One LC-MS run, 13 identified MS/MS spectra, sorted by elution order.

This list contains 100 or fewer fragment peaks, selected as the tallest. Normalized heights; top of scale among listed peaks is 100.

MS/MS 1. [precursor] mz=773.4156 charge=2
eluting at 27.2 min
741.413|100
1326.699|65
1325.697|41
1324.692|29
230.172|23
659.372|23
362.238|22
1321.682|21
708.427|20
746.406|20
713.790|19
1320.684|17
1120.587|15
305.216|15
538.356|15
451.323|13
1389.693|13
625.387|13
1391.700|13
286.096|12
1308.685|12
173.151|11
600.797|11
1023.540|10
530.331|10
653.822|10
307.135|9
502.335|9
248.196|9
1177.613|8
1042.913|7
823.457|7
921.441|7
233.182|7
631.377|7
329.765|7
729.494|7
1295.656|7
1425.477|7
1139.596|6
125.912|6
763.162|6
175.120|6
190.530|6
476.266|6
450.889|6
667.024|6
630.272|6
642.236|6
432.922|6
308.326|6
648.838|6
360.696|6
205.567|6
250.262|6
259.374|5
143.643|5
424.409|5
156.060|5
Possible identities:
1. (+304.21)-GPAEDM(+15.99)SSK(+304.21)	90%
Fragment assignments: 741.41 is prec-CH4SO^2+ | 659.37 is b4 | 362.24 is b1 | 708.43 is y4-CH4SO | 1120.59 is y8-CH4SO | 305.22 is intact tag | 538.36 is y2 | 451.32 is y1 | 625.39 is y3 | 1023.54 is y7-CH4SO | 530.33 is b3 | 502.34 is a3 | 823.46 is y5-CH4SO | 921.44 is b6 | 631.38 is a4

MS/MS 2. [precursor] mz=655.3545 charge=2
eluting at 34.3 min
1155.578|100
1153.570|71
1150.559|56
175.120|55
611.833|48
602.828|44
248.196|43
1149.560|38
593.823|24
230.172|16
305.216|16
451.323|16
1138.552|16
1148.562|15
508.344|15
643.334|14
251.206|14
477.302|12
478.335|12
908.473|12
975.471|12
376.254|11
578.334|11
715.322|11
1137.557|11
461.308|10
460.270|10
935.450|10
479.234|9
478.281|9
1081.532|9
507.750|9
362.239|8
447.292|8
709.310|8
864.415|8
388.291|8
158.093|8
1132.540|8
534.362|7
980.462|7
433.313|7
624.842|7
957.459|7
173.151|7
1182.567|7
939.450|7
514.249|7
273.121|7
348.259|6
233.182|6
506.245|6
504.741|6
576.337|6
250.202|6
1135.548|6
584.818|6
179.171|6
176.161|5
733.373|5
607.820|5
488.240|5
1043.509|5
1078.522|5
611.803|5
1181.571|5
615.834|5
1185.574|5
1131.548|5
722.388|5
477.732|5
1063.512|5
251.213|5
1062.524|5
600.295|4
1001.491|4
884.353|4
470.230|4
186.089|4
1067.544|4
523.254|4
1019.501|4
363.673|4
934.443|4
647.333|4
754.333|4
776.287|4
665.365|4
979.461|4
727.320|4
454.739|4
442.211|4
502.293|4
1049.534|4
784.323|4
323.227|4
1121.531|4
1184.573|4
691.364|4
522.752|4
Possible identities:
1. (+304.21)-AAMSGQGIDR	90%
Fragment assignments: 175.12 is y1 | 305.22 is intact tag | 376.25 is b1 | 578.33 is b3 | 447.29 is b2 | 158.09 is y1-NH3 | 273.12 is y2-NH3 | 348.26 is a1 | 722.39 is b5 | 934.44 is y9 | 665.37 is b4

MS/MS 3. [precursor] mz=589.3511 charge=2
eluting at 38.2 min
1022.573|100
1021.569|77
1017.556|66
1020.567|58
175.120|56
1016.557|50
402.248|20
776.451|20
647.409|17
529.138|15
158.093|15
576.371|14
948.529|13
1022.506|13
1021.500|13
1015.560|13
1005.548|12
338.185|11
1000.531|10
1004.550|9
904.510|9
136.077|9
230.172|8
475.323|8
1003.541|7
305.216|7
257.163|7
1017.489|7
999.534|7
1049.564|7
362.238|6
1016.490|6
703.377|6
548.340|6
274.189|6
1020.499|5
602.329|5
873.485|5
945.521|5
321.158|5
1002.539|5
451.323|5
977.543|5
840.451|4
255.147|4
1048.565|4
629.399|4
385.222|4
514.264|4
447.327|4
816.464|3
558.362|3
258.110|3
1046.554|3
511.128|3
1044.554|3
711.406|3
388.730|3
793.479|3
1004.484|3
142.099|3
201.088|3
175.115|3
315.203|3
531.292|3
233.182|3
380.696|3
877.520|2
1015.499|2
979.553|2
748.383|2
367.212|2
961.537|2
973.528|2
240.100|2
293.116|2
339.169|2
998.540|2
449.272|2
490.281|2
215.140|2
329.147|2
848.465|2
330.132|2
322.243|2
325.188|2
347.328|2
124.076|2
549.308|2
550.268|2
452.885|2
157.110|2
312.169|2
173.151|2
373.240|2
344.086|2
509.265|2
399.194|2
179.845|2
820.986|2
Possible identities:
1. (+304.21)-GLTAEQVR	99%
Fragment assignments: 175.12 is y1 | 402.25 is y3 | 776.45 is b5 | 647.41 is b4 | 158.09 is y1-NH3 | 576.37 is b3 | 904.51 is b6 | 475.32 is b2 | 305.22 is intact tag | 257.16 is y2-NH3 | 362.24 is b1 | 703.38 is y6 | 274.19 is y2 | 602.33 is y5 | 629.40 is b4-H2O | 385.22 is y3-NH3 | 514.26 is y4-NH3 | 447.33 is a2 | 816.46 is y7 | 558.36 is b3-H2O | 531.29 is y4 | 329.15 is int AEQ | 157.11 is y1-H2O

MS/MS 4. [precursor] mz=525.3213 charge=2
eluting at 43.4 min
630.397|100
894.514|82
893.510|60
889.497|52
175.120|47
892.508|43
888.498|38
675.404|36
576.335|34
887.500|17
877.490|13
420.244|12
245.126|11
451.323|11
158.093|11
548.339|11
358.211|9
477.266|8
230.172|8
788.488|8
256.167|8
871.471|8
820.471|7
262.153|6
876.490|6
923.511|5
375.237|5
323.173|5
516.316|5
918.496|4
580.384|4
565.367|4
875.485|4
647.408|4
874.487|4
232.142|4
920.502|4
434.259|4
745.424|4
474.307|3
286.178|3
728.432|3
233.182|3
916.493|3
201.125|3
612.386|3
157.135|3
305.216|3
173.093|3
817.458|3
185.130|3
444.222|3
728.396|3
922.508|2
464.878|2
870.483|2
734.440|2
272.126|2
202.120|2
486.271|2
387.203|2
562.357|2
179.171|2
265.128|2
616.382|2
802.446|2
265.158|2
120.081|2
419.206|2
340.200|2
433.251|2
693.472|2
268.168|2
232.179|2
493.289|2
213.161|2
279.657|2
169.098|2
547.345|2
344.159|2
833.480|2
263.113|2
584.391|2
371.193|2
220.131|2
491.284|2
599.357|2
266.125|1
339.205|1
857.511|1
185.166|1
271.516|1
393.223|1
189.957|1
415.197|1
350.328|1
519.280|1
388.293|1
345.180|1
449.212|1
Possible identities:
1. (+304.21)-DGVVLSR	99%
Fragment assignments: 630.40 is y6 | 175.12 is y1 | 675.40 is b4 | 576.34 is b3 | 420.24 is b1 | 245.13 is y2-NH3 | 158.09 is y1-NH3 | 548.34 is a3 | 358.21 is y3-NH3 | 477.27 is b2 | 788.49 is b5 | 256.17 is int GVV | 262.15 is y2 | 375.24 is y3 | 516.32 is prec-H2O^2+ | 647.41 is a4 | 474.31 is y4 | 612.39 is y6-H2O | 305.22 is intact tag | 857.51 is b6-H2O

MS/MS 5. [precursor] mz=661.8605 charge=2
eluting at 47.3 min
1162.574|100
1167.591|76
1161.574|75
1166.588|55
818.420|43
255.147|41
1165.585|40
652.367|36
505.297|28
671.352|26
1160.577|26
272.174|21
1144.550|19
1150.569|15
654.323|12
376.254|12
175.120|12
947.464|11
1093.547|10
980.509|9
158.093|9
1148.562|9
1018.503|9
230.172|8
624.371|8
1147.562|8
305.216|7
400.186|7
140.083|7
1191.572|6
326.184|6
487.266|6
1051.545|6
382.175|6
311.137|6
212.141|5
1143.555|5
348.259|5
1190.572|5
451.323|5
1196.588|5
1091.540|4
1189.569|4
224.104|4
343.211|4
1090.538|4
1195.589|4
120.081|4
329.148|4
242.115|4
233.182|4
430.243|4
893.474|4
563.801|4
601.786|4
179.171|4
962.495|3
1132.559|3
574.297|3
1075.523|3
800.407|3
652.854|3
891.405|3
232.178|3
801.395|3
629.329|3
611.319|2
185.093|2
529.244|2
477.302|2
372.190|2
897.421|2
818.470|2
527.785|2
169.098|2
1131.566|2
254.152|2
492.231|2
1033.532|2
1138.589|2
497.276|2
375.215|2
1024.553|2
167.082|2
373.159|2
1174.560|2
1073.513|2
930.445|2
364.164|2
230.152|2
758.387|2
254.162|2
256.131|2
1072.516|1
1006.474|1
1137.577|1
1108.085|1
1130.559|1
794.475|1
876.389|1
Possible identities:
1. (+304.21)-AEFPSGSAPR	99%
Fragment assignments: 818.42 is y8 | 255.15 is y2-NH3 | 652.37 is b3 | 505.30 is b2 | 671.35 is y7 | 272.17 is y2 | 654.32 is y7-NH3 | 376.25 is b1 | 175.12 is y1 | 947.46 is y9 | 980.51 is b7 | 158.09 is y1-NH3 | 624.37 is a3 | 305.22 is intact tag | 400.19 is int PSGSA | 326.18 is y3-NH3 | 487.27 is y5 | 1051.55 is b8 | 348.26 is a1 | 224.10 is int PSG-H2O | 343.21 is y3 | 120.08 is imm F | 329.15 is int PSGS | 242.12 is int PSG | 430.24 is y4 | 893.47 is b6 | 962.50 is b7-H2O | 574.30 is y6 | 800.41 is y8-H2O | 652.85 is prec-H2O^2+ | 801.40 is y8-NH3 | 477.30 is a2 | 1033.53 is b8-H2O | 930.45 is y9-NH3 | 254.16 is y2-H2O | 256.13 is int SAP

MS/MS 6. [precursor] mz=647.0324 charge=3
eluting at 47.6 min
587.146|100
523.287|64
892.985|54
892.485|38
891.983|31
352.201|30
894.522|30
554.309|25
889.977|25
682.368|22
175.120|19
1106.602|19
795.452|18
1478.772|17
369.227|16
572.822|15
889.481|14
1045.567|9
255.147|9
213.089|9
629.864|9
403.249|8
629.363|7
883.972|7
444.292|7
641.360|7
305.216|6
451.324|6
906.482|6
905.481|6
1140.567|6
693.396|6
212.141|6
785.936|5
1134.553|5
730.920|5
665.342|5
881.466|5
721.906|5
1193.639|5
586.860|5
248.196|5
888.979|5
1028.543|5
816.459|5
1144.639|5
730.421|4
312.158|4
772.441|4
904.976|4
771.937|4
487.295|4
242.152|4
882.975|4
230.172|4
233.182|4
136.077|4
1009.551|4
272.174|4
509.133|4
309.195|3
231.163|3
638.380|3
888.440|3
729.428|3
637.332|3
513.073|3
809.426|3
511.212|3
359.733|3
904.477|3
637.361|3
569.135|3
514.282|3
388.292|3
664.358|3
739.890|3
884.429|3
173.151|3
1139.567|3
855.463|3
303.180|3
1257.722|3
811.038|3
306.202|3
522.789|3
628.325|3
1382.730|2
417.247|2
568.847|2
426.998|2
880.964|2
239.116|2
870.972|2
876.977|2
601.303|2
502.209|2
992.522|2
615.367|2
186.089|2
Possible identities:
1. (+304.21)-RPSTSPDVLQGQPPR	99%
Fragment assignments: 523.29 is b7^2+ | 352.20 is y3-NH3 | 894.52 is y8 | 554.31 is y5 | 682.37 is y6 | 175.12 is y1 | 1106.60 is y10 | 795.45 is y7 | 1478.77 is y14 | 369.23 is y3 | 572.82 is b8^2+ | 1045.57 is b7 | 255.15 is y2-NH3 | 213.09 is int PD | 629.86 is b9^2+ M+1 | 629.36 is b9^2+ | 641.36 is prec-NH3^3+ | 305.22 is intact tag | 693.40 is b10^2+ | 785.94 is b12^2+ | 665.34 is y6-NH3 | 721.91 is b11^2+ | 1193.64 is y11 | 1028.54 is b7-NH3 | 816.46 is b5-NH3 | 1144.64 is b8 | 312.16 is int PDV | 242.15 is int LQ | 1009.55 is y9 | 272.17 is y2 | 231.16 is b1^2+ | 729.43 is b4-NH3 | 514.28 is b7-H2O^2+ | 739.89 is y14^2+ | 1257.72 is b9 | 417.25 is b5^2+ | 992.52 is y9-NH3 | 186.09 is int QG

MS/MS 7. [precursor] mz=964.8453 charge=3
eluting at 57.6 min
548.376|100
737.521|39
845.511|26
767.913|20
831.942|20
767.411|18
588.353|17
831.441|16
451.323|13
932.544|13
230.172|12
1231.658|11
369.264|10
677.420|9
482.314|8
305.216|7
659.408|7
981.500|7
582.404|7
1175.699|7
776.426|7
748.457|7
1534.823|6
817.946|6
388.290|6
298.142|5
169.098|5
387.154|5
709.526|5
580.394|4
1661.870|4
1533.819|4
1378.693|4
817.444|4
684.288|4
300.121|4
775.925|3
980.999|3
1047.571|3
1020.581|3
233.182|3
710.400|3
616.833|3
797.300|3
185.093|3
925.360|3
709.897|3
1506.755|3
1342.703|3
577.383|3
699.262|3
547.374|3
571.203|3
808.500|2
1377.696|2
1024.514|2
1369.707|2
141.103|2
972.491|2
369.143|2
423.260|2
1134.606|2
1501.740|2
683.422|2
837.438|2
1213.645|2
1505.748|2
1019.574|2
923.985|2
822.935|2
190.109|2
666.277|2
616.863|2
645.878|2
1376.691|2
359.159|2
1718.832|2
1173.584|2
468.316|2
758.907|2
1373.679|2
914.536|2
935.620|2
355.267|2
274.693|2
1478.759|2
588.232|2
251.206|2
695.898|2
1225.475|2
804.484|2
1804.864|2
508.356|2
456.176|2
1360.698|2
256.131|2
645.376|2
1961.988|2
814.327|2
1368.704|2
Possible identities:
1. (+304.21)-K(+304.21)PEPDGGEDQPSDSPAEPK(+304.21)	99%
Fragment assignments: 548.38 is y2 | 737.52 is b1 | 845.51 is y5 | 767.91 is b9^2+ M+1 | 831.94 is b10^2+ M+1 | 767.41 is b9^2+ | 588.35 is b5^2+ | 831.44 is b10^2+ | 451.32 is y1 | 932.54 is y6 | 1231.66 is y9 | 369.26 is b1^2+ | 677.42 is y3 | 482.31 is b3^2+ | 305.22 is intact tag | 659.41 is y3-H2O | 981.50 is b13^2+ M+1 | 1175.70 is b5 | 748.46 is y4 | 1534.82 is b9 M+1 | 298.14 is int PAE | 169.10 is int PA | 387.15 is int PSDS | 709.53 is a1 | 1661.87 is b10 | 1533.82 is b9 | 300.12 is int PSD | 981.00 is b13^2+ | 1047.57 is y7 | 710.40 is b8^2+ M+1 | 185.09 is int PS | 709.90 is b8^2+ | 571.20 is int PDGGED | 1024.51 is b14^2+ | 141.10 is int PA-CO | 972.49 is b13-NH3^2+ | 423.26 is y5^2+ | 1134.61 is y8 | 1213.65 is y9-H2O | 822.94 is b10-NH3^2+ | 616.86 is b6^2+ | 645.88 is b7^2+ M+1 | 914.54 is y6-H2O | 935.62 is a3 | 274.69 is y2^2+ | 456.18 is int PDGGE | 256.13 is int SPA | 645.38 is b7^2+

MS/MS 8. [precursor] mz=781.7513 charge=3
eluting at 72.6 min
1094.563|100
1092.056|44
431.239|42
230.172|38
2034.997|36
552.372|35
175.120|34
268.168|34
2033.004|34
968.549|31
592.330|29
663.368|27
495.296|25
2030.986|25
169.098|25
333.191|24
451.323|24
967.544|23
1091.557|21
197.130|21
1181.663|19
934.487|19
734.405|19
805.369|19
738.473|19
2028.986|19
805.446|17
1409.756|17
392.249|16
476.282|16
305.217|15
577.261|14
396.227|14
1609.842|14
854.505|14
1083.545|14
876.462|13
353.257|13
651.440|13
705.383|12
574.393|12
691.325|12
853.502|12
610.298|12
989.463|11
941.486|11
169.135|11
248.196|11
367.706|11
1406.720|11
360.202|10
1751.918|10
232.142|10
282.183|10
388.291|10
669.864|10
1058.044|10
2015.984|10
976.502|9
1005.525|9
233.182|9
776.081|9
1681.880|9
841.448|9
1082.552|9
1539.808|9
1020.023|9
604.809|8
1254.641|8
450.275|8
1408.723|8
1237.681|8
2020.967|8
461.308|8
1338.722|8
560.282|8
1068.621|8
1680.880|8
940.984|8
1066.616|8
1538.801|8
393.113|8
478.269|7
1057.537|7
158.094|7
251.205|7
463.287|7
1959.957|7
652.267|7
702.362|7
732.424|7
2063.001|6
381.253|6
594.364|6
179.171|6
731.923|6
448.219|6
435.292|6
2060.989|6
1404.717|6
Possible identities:
1. (+304.21)-SAEAAAEATK(+304.21)NMEAGAGR	99%
Fragment assignments: 431.24 is y5 | 175.12 is y1 | 592.33 is b3 | 663.37 is b4 | 934.49 is b7 | 734.41 is b5 | 805.37 is y8 | 805.45 is b6 | 1409.76 is y11 | 392.25 is b1 | 305.22 is intact tag | 1609.84 is y13 | 876.46 is y15^2+ | 705.38 is y11^2+ | 691.33 is y7 | 941.49 is y16^2+ M+1 | 360.20 is y4 | 1751.92 is y15 | 232.14 is y2 | 669.86 is y10^2+ | 976.50 is y17^2+ | 1005.53 is b8 | 776.08 is prec-NH3^3+ | 1681.88 is y14 M+1 | 1539.81 is y12 M+1 | 1237.68 is y9 | 1338.72 is y10 | 560.28 is y6 | 1680.88 is y14 | 940.98 is y16^2+ | 1538.80 is y12 | 158.09 is y1-NH3 | 463.29 is b2 | 435.29 is a2

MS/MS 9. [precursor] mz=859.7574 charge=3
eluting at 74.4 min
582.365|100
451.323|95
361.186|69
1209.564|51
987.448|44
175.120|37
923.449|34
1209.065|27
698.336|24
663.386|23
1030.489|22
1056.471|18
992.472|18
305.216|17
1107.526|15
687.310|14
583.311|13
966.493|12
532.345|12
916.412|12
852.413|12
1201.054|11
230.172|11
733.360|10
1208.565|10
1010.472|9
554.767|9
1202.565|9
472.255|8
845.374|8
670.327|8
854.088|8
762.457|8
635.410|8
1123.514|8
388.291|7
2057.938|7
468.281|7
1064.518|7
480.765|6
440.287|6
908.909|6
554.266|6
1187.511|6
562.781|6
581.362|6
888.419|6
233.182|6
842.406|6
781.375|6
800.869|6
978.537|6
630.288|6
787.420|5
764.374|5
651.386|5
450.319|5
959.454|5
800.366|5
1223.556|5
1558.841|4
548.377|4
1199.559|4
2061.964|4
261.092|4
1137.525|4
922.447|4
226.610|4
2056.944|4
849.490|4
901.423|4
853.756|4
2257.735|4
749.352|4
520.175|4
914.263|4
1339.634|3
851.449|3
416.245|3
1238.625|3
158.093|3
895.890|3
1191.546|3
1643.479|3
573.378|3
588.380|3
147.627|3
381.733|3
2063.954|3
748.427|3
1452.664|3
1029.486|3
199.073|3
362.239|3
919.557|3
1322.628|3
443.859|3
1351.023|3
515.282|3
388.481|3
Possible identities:
1. (+304.21)-GGLMVSEMESQPPSRGPGDGER	99%
Fragment assignments: 361.19 is y3 | 175.12 is y1 | 663.39 is b4 | 305.22 is intact tag | 1107.53 is y11-NH3 | 687.31 is y7 | 532.35 is b3 | 1010.47 is y10-NH3 | 670.33 is y13^2+ | 854.09 is prec-NH3^3+ | 762.46 is b5 | 554.27 is y11-NH3^2+ | 562.78 is y11^2+ | 800.87 is y15^2+ M+1 | 978.54 is b7 | 630.29 is y6 | 800.37 is y15^2+ | 849.49 is b6 | 853.76 is prec-H2O^3+ | 1339.63 is y13 | 1238.63 is b9 | 158.09 is y1-NH3 | 362.24 is b1 | 1322.63 is y13-NH3

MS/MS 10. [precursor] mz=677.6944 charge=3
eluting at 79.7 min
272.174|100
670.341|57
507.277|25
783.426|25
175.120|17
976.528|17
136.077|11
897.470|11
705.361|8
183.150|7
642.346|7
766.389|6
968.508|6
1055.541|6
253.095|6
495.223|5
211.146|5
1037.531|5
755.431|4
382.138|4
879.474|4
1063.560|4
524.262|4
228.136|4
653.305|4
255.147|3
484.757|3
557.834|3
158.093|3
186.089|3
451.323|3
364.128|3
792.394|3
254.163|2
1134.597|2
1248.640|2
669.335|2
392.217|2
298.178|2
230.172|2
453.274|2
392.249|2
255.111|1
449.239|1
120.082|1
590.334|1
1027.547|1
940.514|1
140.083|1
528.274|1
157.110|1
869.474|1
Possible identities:
1. (+304.21)-SDYINASPIIEHDPR	99%
Fragment assignments: 272.17 is y2 | 670.34 is b3 | 507.28 is b2 | 783.43 is b4 | 175.12 is y1 | 976.53 is y8 | 136.08 is imm Y | 897.47 is b5 | 705.36 is int PIIEHD | 183.15 is int PI-CO | 642.35 is a3 | 766.39 is y6 | 968.51 is b6 | 1055.54 is b7 | 253.10 is int HD | 495.22 is int IEHD | 211.15 is int PI | 1037.53 is b7-H2O | 755.43 is a4 | 382.14 is int EHD | 879.47 is y7 | 1063.56 is y9 | 524.26 is y4 | 228.14 is int IN | 653.31 is y5 | 255.15 is y2-NH3 | 158.09 is y1-NH3 | 186.09 is int NA | 364.13 is int EHD-H2O | 254.16 is y2-H2O | 1134.60 is y10 | 1248.64 is y11 | 298.18 is int SPI | 453.27 is int PIIE | 392.25 is b1 | 590.33 is int PIIEH | 1027.55 is a7 | 940.51 is a6 | 157.11 is y1-H2O | 869.47 is a5

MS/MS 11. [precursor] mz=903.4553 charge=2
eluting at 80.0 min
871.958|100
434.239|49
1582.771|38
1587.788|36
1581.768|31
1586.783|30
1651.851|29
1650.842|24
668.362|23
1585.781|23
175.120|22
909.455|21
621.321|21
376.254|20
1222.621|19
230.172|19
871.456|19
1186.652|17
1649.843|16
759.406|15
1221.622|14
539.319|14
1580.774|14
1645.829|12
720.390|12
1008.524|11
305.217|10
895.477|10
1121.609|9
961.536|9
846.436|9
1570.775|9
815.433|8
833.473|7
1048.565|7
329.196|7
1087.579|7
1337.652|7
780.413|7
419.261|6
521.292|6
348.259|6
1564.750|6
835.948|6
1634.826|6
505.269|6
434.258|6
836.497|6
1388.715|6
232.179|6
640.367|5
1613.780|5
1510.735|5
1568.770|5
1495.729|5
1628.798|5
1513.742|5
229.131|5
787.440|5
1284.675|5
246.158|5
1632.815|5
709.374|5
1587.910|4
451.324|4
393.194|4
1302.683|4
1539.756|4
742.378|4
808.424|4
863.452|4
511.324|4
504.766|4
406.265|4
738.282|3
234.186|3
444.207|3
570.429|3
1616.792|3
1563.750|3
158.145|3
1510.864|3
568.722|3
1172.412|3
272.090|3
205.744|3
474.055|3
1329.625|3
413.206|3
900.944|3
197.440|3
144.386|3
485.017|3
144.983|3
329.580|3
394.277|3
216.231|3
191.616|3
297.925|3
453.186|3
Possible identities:
1. (+304.21)-TDSTAEVIYEAM(+15.99)R	85%
2. another sequence or form	15%
Fragment assignments: 175.12 is y1 | 909.46 is b6 | 1222.62 is y11-CH4SO M+1 | 871.46 is prec-CH4SO^2+ | 1221.62 is y11-CH4SO | 1008.52 is b7 | 305.22 is intact tag | 1121.61 is b8 | 329.20 is y3-CH4SO | 780.41 is b5 | 521.29 is b2 | 1613.78 is b12-H2O | 1284.68 is b9 | 709.37 is b4 | 393.19 is y3 | 406.27 is b1

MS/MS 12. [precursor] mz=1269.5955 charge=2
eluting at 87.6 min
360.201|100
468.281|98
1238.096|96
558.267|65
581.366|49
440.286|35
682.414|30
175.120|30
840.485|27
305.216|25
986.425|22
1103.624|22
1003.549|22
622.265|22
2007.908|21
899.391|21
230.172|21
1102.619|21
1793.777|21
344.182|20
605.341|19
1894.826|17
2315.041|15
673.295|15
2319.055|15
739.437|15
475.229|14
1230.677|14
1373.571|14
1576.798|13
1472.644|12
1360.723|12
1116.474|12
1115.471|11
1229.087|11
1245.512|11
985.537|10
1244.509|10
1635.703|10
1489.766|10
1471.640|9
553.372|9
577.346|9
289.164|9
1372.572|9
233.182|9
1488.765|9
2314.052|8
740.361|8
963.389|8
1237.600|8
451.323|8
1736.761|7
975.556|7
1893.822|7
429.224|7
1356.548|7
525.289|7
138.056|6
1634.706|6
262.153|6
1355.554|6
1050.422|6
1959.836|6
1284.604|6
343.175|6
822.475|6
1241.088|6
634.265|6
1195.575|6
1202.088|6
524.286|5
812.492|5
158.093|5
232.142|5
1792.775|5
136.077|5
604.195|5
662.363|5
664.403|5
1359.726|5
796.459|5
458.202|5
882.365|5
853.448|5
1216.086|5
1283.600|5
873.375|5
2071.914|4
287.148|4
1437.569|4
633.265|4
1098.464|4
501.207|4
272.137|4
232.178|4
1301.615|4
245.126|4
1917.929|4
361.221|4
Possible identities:
1. (+304.21)-YLTGTYVQEESPEDM(+15.99)DAGGR	99%
Fragment assignments: 360.20 is y4 | 468.28 is b1 | 558.27 is y6-CH4SO | 581.37 is b2 | 440.29 is a1 | 682.41 is b3 | 175.12 is y1 | 840.49 is b5 | 305.22 is intact tag | 986.43 is y10-CH4SO | 1103.62 is b7 M+1 | 1003.55 is b6 | 622.27 is y6 | 899.39 is y9-CH4SO | 1102.62 is b7 | 673.30 is y7-CH4SO | 739.44 is b4 | 475.23 is y5 | 1230.68 is b8 | 1373.57 is y13-CH4SO M+1 | 1472.64 is y14-CH4SO M+1 | 1116.47 is y11-CH4SO M+1 | 1115.47 is y11-CH4SO | 1245.51 is y12-CH4SO M+1 | 985.54 is b6-H2O | 1244.51 is y12-CH4SO | 1635.70 is y15-CH4SO M+1 | 1489.77 is b10 M+1 | 1471.64 is y14-CH4SO | 553.37 is a2 | 289.16 is y3 | 1372.57 is y13-CH4SO | 1488.77 is b10 | 963.39 is y9 | 1237.60 is prec-CH4SO^2+ | 975.56 is a6 | 1893.82 is y18-CH4SO | 1634.71 is y15-CH4SO | 1050.42 is y10 | 343.18 is y4-NH3 | 822.48 is b5-H2O | 812.49 is a5 | 158.09 is y1-NH3 | 232.14 is y2 | 1792.78 is y17-CH4SO | 136.08 is imm Y | 604.20 is int PEDM(+15.99)D | 664.40 is b3-H2O | 1359.73 is b9 | 458.20 is y5-NH3 | 272.14 is y3-NH3

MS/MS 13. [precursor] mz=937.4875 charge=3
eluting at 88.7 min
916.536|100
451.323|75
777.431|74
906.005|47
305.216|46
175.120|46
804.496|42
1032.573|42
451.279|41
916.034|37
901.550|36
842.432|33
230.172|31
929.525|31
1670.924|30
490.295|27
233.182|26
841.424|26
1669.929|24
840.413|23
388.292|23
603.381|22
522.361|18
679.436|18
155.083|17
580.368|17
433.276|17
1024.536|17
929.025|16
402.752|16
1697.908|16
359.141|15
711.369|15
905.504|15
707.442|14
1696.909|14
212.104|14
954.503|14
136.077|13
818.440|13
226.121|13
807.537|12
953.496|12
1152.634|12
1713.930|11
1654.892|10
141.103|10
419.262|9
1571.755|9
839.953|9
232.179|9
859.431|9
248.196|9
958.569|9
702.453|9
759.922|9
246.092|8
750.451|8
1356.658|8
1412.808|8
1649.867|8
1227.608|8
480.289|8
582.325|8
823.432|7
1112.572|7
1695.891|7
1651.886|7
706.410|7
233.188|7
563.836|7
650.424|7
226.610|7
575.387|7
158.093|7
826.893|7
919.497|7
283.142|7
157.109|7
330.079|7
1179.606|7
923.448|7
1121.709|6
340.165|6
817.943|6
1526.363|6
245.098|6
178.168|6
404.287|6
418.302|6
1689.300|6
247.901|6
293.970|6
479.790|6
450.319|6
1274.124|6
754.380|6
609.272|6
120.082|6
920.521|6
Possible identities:
1. (+42.01)-AMNYSAK(+304.21)DEVDGGPAGPPGGAAK(+304.21)	99%
Fragment assignments: 451.32 is y1 | 305.22 is intact tag | 804.50 is y6 | 451.28 is y7^2+ | 901.55 is y7 | 841.42 is y16-NH3^2+ | 522.36 is y2 | 402.75 is y6^2+ | 359.14 is b3 | 707.44 is y5 | 212.10 is int GGP | 136.08 is imm Y | 226.12 is int GPA | 958.57 is y8 | 1356.66 is b9 | 1227.61 is b8 | 480.29 is y8^2+ M+1 | 1112.57 is b7 | 706.41 is int SAK(+304.21)D | 563.84 is y10^2+ | 650.42 is y4 | 575.39 is y3-H2O | 283.14 is int GGPA | 245.10 is b2 | 479.79 is y8^2+

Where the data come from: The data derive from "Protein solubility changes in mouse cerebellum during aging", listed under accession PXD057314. Sample species: Mus musculus. Experimental condition: run type: fraction series; material: cerebellum; fraction: 54. The sample was digested using trypsin. Acquisition: HCD on Orbitrap Exploris 480.